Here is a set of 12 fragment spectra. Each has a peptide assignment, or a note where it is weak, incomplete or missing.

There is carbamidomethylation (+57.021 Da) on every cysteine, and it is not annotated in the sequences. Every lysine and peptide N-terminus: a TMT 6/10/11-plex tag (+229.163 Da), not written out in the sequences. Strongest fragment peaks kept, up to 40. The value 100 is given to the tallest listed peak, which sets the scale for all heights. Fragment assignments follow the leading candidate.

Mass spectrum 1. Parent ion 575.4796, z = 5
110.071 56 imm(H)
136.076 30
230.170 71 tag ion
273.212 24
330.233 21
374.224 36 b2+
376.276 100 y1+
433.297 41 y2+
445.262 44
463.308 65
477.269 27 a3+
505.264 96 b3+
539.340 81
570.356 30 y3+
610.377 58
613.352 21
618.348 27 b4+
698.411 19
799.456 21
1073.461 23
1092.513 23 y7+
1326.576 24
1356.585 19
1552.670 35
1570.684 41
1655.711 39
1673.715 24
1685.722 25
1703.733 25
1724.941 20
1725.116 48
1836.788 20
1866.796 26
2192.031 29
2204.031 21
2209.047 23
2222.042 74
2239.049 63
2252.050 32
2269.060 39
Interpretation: GSMIPNGESVHDSGAICTCTHGK - strong
Species: Homo sapiens
Observed mass: 2872.362 Da
Order not fixed by the main ion series: G1-S2, P5-I16, C17-T20

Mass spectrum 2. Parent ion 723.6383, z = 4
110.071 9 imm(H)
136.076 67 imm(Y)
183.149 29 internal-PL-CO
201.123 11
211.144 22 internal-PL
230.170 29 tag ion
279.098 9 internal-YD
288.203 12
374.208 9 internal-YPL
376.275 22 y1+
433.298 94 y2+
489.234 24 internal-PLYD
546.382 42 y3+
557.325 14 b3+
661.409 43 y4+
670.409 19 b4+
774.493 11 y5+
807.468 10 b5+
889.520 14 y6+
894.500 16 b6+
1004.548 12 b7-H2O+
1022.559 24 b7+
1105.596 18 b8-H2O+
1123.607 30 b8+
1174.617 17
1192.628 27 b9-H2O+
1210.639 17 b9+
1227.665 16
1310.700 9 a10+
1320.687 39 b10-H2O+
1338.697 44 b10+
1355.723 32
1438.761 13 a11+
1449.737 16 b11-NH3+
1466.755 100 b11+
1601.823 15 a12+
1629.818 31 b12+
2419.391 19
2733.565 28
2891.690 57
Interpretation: AQQIHSQTSQQYPLYDLDLGK - very strong
Species: Homo sapiens
Observed mass: 2890.524 Da
Order not fixed by the main ion series: A1-Q3, P13-Y15

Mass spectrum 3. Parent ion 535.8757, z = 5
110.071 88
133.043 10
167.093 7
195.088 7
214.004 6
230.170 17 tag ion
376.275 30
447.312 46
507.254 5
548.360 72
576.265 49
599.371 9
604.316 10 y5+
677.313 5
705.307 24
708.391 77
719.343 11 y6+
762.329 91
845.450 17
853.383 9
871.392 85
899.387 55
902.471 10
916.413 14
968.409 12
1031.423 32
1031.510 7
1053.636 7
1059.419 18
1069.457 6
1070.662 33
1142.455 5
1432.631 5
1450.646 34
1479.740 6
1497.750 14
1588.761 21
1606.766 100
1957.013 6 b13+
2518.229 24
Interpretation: TQSNNAENKRPEEDRESGR - weak
Observed mass: 2674.342 Da

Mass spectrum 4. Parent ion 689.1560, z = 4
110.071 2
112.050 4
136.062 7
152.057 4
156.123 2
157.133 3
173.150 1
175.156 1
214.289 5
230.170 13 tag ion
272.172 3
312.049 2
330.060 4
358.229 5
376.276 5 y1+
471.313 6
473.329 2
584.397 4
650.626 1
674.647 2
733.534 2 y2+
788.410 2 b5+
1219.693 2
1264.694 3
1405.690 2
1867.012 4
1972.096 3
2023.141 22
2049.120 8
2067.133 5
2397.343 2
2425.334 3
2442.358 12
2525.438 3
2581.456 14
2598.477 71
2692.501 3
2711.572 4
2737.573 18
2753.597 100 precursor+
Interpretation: ASRDEIFATAKENEKK - weak
Observed mass: 2752.595 Da

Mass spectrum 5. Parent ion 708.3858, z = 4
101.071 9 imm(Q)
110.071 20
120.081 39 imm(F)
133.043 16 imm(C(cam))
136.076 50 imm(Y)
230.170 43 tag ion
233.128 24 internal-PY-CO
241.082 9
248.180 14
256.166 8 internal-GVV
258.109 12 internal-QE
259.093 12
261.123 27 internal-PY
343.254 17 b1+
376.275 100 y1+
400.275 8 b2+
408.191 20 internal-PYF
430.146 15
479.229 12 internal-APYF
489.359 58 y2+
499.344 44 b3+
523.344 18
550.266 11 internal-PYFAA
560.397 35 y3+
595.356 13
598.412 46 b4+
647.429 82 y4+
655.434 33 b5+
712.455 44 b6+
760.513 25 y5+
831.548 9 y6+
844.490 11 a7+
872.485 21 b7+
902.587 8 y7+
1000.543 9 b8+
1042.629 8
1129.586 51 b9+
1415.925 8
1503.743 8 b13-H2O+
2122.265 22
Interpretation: IGVVGGCQEYTGAPYFAAISALK - very strong
Species: Homo sapiens
Observed mass: 2829.514 Da
Order not fixed by the main ion series: Y10-F16

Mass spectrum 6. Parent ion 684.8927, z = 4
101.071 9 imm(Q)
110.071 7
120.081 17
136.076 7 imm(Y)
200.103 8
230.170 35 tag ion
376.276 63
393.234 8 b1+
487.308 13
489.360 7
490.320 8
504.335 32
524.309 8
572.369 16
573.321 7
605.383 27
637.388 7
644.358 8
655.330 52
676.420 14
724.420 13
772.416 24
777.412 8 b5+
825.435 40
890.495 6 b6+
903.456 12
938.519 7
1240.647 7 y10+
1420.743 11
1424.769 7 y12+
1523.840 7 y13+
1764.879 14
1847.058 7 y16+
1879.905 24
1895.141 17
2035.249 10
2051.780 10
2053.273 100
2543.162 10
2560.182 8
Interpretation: YQQAGLPLIVLAGKEYGAGSSR - strong
Species: Homo sapiens
Observed mass: 2735.542 Da
Order not fixed by the main ion series: Q2-G5, P7-I9, L11-A12, G13-R22

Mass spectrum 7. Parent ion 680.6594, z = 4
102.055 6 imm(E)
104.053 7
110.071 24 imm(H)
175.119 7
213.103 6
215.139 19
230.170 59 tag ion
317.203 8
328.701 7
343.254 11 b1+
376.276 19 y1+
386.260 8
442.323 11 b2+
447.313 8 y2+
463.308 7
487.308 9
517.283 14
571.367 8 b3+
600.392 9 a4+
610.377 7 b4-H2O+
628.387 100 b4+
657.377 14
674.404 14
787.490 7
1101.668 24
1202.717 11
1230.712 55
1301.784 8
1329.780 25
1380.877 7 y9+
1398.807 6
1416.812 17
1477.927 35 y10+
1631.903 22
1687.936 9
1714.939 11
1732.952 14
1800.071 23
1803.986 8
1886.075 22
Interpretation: LVEGPPPPPEPPKTAVAHAK - strong
Species: Homo sapiens
Observed mass: 2718.608 Da
Order not fixed by the main ion series: P5-E10, P12-H18

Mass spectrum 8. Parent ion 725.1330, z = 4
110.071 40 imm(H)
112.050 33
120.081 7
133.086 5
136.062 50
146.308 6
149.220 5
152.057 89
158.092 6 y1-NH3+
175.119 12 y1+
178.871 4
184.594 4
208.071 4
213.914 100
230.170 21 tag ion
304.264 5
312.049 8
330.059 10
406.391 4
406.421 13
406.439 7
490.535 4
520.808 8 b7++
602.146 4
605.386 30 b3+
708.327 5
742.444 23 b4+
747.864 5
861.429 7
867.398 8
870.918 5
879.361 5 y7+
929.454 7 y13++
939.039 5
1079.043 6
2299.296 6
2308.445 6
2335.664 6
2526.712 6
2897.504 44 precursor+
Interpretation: YIVHLGQHNLQKEEGCEQTR - strong
Species: Homo sapiens
Observed mass: 2896.503 Da
Order not fixed by the main ion series: Y1-V3, L5-Q7, H8-E13, E14-T19

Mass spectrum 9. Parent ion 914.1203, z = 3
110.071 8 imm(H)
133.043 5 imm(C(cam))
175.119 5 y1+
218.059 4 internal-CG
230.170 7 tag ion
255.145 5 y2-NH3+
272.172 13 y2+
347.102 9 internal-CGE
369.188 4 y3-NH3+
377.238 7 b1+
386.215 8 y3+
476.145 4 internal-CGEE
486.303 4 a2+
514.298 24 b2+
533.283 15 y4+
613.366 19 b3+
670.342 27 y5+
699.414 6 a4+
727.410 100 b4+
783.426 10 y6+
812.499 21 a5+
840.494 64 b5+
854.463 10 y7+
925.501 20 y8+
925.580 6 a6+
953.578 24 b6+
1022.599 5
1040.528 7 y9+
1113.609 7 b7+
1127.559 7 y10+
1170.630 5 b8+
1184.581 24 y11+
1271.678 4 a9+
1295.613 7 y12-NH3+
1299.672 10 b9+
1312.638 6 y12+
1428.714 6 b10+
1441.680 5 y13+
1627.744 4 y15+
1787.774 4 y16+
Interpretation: FHVNLLCGEEQGSDAALHFNPR - very strong
Species: Homo sapiens
Observed mass: 2739.339 Da
Order not fixed by the main ion series: none

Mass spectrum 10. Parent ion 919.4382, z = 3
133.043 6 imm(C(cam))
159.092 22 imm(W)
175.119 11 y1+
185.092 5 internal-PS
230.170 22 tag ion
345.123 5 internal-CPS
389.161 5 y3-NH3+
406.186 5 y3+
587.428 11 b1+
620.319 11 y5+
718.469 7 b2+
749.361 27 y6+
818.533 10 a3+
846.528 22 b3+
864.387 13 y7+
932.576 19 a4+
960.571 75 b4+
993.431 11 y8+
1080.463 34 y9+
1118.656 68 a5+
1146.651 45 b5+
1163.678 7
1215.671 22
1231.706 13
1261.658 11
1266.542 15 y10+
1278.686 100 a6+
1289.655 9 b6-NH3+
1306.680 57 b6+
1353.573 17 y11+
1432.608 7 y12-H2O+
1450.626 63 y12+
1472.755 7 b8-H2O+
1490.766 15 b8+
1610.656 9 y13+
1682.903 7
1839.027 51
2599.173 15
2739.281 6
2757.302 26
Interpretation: KMQNWCPSWSEDETLCAR - very strong
Species: Homo sapiens
Observed mass: 2755.293 Da
Order not fixed by the main ion series: T14-L15, C16-A17

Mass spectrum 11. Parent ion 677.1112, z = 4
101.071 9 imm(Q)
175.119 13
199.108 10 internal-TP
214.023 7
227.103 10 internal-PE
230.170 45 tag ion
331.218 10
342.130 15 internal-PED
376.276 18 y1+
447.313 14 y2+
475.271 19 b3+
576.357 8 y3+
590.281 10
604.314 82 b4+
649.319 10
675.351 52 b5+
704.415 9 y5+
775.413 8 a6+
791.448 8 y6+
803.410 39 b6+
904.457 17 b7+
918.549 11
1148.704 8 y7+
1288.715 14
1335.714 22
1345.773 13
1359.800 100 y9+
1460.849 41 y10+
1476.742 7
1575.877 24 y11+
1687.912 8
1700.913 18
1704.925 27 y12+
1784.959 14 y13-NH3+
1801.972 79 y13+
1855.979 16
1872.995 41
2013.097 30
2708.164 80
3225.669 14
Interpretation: SSAEAQTPEDTPNKSGAEAK - very strong
Species: Homo sapiens
Observed mass: 2704.416 Da
Order not fixed by the main ion series: S1-A3, P12-N13, G16-A17

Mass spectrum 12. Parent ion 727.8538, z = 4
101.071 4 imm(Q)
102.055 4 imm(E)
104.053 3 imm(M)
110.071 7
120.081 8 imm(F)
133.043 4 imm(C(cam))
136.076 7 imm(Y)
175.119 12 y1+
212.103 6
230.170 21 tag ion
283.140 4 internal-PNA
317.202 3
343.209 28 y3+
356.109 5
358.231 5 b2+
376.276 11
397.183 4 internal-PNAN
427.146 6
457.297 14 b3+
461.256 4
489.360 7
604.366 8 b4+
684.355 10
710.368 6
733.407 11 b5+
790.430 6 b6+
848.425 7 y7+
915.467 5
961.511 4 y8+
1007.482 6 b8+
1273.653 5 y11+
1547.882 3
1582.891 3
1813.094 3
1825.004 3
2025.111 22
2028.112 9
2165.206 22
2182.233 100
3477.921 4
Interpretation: GAVFEGCGMTPNANPSQIYNIDPAR - strong
Species: Homo sapiens
Observed mass: 2907.386 Da
Order not fixed by the main ion series: G1-A2, C7-G8, M9-N14, P15-Q17, Y19-D22, P23-A24

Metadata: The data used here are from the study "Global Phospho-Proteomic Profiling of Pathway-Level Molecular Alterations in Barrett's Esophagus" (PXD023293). Taxonomy: Homo sapiens. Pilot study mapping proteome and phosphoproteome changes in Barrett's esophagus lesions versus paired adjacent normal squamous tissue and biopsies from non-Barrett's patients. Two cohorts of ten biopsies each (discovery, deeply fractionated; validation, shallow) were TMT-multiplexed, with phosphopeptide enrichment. Protease: trypsin. These spectra were measured on Q Exactive HF-X. Multiply charged fragments may be listed at their singly charged m/z, since the data were charge-deconvoluted.